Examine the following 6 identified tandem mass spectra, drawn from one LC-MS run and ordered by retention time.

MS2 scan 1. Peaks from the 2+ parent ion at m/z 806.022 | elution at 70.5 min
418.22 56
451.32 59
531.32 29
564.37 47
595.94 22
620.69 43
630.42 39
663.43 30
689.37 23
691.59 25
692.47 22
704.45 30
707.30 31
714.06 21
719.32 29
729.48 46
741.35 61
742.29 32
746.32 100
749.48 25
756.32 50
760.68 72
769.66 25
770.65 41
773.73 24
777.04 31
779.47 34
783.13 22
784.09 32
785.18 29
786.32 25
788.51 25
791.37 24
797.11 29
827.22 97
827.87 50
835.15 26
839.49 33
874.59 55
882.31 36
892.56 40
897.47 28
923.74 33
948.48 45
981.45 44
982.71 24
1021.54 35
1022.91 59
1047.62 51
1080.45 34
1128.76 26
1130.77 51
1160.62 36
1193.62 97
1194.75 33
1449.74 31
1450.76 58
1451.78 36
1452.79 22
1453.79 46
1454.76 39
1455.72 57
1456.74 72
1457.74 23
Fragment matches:
* 1193.62 = y8
* 451.32 = y1
* 418.22 = b1
* 1047.62 = b7
* 564.37 = y2
* 948.48 = b6
* 1160.62 = b8
* 1194.75 = y8+i
* 707.30 = b4
* 663.43 = y3
* 797.11 = precursor-H2O(2+)
* 791.37 = y4
* 689.37 = b4-H2O
Best hit: [TMTpro]-ITSTLQVLK[TMTpro] (confidence 98%)
PTMs: a TMTpro tag on the N-terminus and a TMTpro tag on K9
Chemical formula: C61[13C]14H133N13[15N]4O20
Monoisotopic mass: 1610.0264 Da
From protein: PDZ domain-containing protein 8 (PDZD8, Q8NEN9)
Position in protein: 424-432
Measured neutral mass: 1610.029 Da

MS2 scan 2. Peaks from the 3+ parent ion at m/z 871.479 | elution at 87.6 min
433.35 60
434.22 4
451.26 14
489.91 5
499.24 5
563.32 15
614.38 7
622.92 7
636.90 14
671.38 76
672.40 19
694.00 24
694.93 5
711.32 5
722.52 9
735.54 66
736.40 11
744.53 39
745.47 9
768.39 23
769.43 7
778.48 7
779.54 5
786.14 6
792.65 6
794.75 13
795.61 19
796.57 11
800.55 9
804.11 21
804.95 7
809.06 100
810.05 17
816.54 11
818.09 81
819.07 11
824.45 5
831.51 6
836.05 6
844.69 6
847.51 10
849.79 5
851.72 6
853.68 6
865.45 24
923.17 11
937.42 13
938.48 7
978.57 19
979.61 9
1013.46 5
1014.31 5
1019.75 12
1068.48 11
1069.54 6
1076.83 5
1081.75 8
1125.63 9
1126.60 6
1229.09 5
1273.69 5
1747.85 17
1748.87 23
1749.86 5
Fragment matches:
* 809.06 = b12-H2O(2+)
* 818.09 = b12(2+)
* 671.38 = y3
* 735.54 = b11-H2O(2+) or y10-H2O(2+)
* 433.35 = y5(2+) or y1-H2O
* 744.53 = y10(2+) or b11(2+)
* 865.45 = y5
* 694.00 = b10(2+)
* 768.39 = y4
* 1748.87 = b13+i
* 672.40 = y3+i
* 978.57 = y6
* 1747.85 = b13
* 563.32 = b8(2+) or y7(2+)
* 451.26 = y1
* 636.90 = b9(2+)
* 937.42 = b6
* 1068.48 = b7
* 923.17 = b14(2+)
* 847.51 = y5-H2O
* 979.61 = y6+i
* 1125.63 = y7
* 1081.75 = b17(2+)
* 614.38 = y2
* 769.43 = y4+i
* 938.48 = b6+i
* 1069.54 = b7+i
* 1126.60 = y7+i
* 499.24 = b2
* 711.32 = b4
* 489.91 = y6(2+)
* 824.45 = b5
Best hit: [TMTpro]-GHPDLIMGFNTFLPPGYK[TMTpro] (confidence 99%)
PTMs: a TMTpro tag on the N-terminus and a TMTpro tag on K18
Chemical formula: C111[13C]14H188N24[15N]4O30S
Monoisotopic mass: 2611.4118 Da
From protein: Paired amphipathic helix protein Sin3a (SIN3A, Q96ST3)
Position in protein: 174-191
Measured neutral mass: 2611.415 Da

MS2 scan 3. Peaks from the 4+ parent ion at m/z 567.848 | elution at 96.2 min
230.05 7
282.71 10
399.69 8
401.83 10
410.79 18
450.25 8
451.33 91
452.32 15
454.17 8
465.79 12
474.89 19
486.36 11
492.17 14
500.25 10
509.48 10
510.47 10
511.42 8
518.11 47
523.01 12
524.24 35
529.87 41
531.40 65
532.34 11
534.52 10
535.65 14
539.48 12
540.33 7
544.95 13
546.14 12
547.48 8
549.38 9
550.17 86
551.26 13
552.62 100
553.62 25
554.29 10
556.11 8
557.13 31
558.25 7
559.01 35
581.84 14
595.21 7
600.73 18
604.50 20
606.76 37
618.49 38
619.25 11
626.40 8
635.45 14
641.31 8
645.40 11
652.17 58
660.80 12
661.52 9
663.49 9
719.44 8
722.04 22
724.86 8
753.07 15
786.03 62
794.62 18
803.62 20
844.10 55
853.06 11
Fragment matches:
* 451.33 = y1
* 531.40 = b7(2+)
* 844.10 = b13-H2O(2+)
* 803.62 = b12(2+)
* 604.50 = y8(2+)
* 794.62 = b12-H2O(2+)
* 452.32 = y1+i
* 753.07 = b11(2+)
* 581.84 = b8(2+)
* 660.80 = y9(2+)
* 853.06 = b13(2+)
* 663.49 = y3
* 724.86 = y10(2+)
* 719.44 = b4
* 547.48 = y2-NH3
Best hit: [TMTpro]-ITSLTQLTDNLTVLK[TMTpro] (confidence 99%)
PTMs: a TMTpro tag on the N-terminus and a TMTpro tag on K15
Chemical formula: C89[13C]14H180N20[15N]4O31
Monoisotopic mass: 2267.3597 Da
From protein: E3 ubiquitin-protein ligase TRIM32 (TRIM32, Q13049)
Position in protein: 70-84
Measured neutral mass: 2267.363 Da

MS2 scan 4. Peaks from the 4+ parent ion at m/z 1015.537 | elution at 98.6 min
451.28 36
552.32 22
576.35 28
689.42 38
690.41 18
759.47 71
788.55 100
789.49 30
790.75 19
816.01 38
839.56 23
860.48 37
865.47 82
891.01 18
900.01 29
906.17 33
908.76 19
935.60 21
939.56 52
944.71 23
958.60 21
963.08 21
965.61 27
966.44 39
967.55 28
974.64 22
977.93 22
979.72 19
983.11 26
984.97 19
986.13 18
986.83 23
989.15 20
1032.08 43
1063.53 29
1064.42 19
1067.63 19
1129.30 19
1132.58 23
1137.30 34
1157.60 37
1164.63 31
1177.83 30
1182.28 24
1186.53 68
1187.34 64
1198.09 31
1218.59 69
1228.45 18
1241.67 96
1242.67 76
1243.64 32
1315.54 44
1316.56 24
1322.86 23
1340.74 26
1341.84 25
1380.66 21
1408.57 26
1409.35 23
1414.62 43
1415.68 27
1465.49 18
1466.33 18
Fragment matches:
* 1186.53 = b14(2+)
* 966.44 = y6
* 816.01 = y12(2+)
* 451.28 = y1
* 1137.30 = b13(2+)
* 1177.83 = b14-H2O(2+)
* 1063.53 = b12(2+) or b4-NH3
* 1408.57 = b19(2+)
* 1182.28 = y18-H2O(2+)
* 1322.86 = b6 or b17(2+)
* 552.32 = y2
* 958.60 = y15-H2O(2+)
Best hit: [TMTpro]-LTK[TMTpro]EEILENWNM[Oxidation]FVGSQATNYGEDLTK[TMTpro] (confidence 90%)
PTMs: a TMTpro tag on the N-terminus, a TMTpro tag on K3, oxidation on M12 and a TMTpro tag on K27
Chemical formula: C162[13C]21H287N37[15N]6O57S
Monoisotopic mass: 4058.1128 Da
From protein: Reticulocalbin-1 (RCN1, Q15293)
Position in protein: 300-326
Measured neutral mass: 4058.119 Da

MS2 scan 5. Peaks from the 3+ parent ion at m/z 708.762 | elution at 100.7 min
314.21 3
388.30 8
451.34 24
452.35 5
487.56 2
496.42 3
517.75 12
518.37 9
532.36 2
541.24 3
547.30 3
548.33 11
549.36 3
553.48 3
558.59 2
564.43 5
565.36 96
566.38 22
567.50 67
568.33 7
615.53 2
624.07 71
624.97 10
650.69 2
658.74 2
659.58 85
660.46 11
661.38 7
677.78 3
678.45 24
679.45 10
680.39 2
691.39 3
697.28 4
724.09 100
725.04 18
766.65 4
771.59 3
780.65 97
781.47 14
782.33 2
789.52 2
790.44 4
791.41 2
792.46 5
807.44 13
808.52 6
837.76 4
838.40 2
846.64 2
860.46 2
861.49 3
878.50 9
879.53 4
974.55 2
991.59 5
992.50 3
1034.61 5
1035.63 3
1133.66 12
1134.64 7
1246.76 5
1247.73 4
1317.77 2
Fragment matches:
* 724.09 = b10(2+)
* 780.65 = b11(2+)
* 565.36 = y2
* 659.58 = b9(2+)
* 624.07 = b8(2+)
* 567.50 = b7(2+)
* 678.45 = y3
* 451.34 = y1
* 566.38 = y2+i
* 807.44 = y4
* 517.75 = b6(2+)
* 1133.66 = b7
* 548.33 = y2-NH3
* 878.50 = y5
* 1134.64 = b7+i
* 808.52 = y4+i
* 792.46 = b4
* 991.59 = y6
* 1246.76 = b8
* 1034.61 = b6
* 452.35 = y1+i
* 790.44 = y4-NH3
* 1247.73 = b8+i
* 879.53 = y5+i
* 861.49 = y5-NH3
* 496.42 = y6(2+)
* 547.30 = y2-H2O
* 1035.63 = b6+i
* 549.36 = y2-NH3+i
* 992.50 = y6+i
* 532.36 = b2
* 974.55 = y6-NH3
* 789.52 = y4-H2O
* 860.46 = y5-H2O
* 1317.77 = b9
* 791.41 = y4-NH3+i
Best hit: [TMTpro]-NIFLNQVLAEINK[TMTpro] (confidence 99%)
PTMs: a TMTpro tag on the N-terminus and a TMTpro tag on K13
Chemical formula: C85[13C]14H164N20[15N]4O26
Monoisotopic mass: 2123.2600 Da
From protein: Exocyst complex component 4 (EXOC4, Q96A65)
Position in protein: 534-546
Measured neutral mass: 2123.264 Da

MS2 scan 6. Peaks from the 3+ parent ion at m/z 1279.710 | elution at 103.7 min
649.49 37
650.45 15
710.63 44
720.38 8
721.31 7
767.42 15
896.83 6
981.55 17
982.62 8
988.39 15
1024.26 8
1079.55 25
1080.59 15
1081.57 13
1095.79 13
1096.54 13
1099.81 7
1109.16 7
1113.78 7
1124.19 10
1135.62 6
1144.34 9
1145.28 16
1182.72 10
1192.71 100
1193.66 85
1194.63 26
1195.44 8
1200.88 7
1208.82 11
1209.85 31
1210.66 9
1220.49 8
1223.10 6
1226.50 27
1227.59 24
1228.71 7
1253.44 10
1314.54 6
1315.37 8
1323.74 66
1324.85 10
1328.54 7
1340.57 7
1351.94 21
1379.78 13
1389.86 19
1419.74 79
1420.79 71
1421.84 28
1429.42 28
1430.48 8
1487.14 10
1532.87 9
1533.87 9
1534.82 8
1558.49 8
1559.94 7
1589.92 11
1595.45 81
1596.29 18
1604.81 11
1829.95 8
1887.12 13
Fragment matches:
* 1192.71 = b9
* 1193.66 = b9+i
* 1419.74 = y11
* 1420.79 = y11+i
* 710.63 = y11(2+)
* 649.49 = y3
* 1209.85 = b23(2+)
* 1429.42 = y27(2+)
* 1194.63 = y8
* 1079.55 = b8
* 981.55 = y6
* 650.45 = y3+i
* 988.39 = y17(2+) or b18(2+)
* 1080.59 = y7
* 1589.92 = b14
* 1208.82 = y22-H2O(2+)
* 1144.34 = b22-H2O(2+)
* 1533.87 = y12+i
* 1532.87 = y12
* 720.38 = y4
* 1195.44 = y8+i
* 982.62 = y6+i
Best hit: [TMTpro]-DVGFGSLVIPGGSVASNLATSALPAGNVFNAPTK[TMTpro] (confidence 90%)
PTMs: a TMTpro tag on the N-terminus and a TMTpro tag on K34
Chemical formula: C160[13C]14H280N40[15N]4O52
Monoisotopic mass: 3836.0969 Da
From protein: SR-related and CTD-associated factor 8 (SCAF8, Q9UPN6)
Position in protein: 729-762
Measured neutral mass: 3836.108 Da

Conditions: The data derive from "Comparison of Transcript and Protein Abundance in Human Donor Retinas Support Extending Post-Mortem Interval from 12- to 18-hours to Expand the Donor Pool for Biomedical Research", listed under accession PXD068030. The sample was taken from Homo sapiens. Retina punches were lysed in SDS/TEAB by bead beating and sonication, then S-Trap trypsin digested and TMTpro 16-plex labelled. The mixture was split into 20 online high-pH fractions, then run on low-pH 140-min RP LC on an Orbitrap Eclipse with SPS-MS3. The sample: material: retina (macular punch inferior to fovea); mixed in multiplex: post-mortem interval 12 h and 18 h, 7 donors; fraction: high pH fraction 35% acetonitrile. The digesting enzyme was trypsin. Instrument: Orbitrap Eclipse (fragmentation by CID). Fragment tolerance: 0.5 m/z.